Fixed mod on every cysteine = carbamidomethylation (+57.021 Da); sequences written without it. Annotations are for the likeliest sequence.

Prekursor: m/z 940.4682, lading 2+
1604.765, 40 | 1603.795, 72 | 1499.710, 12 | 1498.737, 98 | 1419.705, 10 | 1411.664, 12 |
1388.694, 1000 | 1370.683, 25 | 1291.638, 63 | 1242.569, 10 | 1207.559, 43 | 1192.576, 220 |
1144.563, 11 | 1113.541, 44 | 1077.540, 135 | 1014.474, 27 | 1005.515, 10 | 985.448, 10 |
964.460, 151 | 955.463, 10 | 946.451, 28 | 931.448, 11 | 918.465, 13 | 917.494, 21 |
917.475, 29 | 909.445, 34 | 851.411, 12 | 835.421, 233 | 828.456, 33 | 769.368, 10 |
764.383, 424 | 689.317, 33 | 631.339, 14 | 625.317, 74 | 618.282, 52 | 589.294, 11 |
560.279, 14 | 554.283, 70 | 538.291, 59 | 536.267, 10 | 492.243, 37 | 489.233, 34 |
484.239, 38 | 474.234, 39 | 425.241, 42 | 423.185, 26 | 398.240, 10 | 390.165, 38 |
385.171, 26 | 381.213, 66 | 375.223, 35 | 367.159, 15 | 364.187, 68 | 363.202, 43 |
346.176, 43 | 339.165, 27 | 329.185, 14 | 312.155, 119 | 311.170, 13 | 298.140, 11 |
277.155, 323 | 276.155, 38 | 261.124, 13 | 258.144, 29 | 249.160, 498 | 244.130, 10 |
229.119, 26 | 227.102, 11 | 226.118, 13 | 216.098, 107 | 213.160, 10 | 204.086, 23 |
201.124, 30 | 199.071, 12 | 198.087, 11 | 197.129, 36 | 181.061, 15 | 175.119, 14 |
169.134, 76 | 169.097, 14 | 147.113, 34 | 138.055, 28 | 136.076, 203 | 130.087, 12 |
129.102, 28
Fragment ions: 147.113 y_1, 276.155 y_2, 375.223 y_3, 538.291 y_4, 764.383 y_6, 835.421 y_7, 964.460 y_8, 1077.540 y_9, 1192.576 y_10, 1291.638 y_11, 1388.694 y_12, 1603.795 y_14, 277.155 b_2, 364.187 b_3, 492.243 b_4, 589.294 b_5, 1604.765 b_14, 129.102 y_1-H2O, 130.087 y_1-NH3, 258.144 y_2-H2O, 946.451 y_8-H2O, 1370.683 y_12-H2O, 1498.737 y_13-H2O, 1499.710 y_13-NH3, 346.176 b_3-H2O, 474.234 b_4-H2O, 249.160 a_2, 169.097 int AP, 169.134 int PV-CO, 197.129 int PV, 198.087 int SQ-H2O, 201.124 int IS, 216.098 int SQ, 226.118 int QP, 227.102 int PE, 229.119 int DL, 298.140 int EAP, 312.155 int PVD, 390.165 int PEY, 425.241 int PVDL, 489.233 int PEYV, 554.283 int PVDLE, 625.317 int PVDLEA, 136.076 Y immonium
Peptide candidates: {"YISQPVDLEAPEYVEK": 0.99}
Calculated mass: 1878.9251 Da | Mass error: -1.7 ppm | Share of listed intensity explained: 84% | Bond coverage: 13 of 15 | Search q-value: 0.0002 | Protein: Protein PBN1 (SMACR_08100, A0A8S8ZMP2) | Residues: 361-376 | Organism: Sordaria macrospora | Precursor neutral mass: 1878.922 Da

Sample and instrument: Organism of origin: Sordaria macrospora. Recorded for this sample: material: mycelium; medium: biomalt maize medium (BMM), liquid; time: 3 days growth; extract: anti-TagRFP-T pulldown, in-gel tryptic digest. The proteins were cleaved with trypsin. The peptides were measured on Q Exactive HF. Fragments with a clear isotope pattern were recalculated as singly charged ions.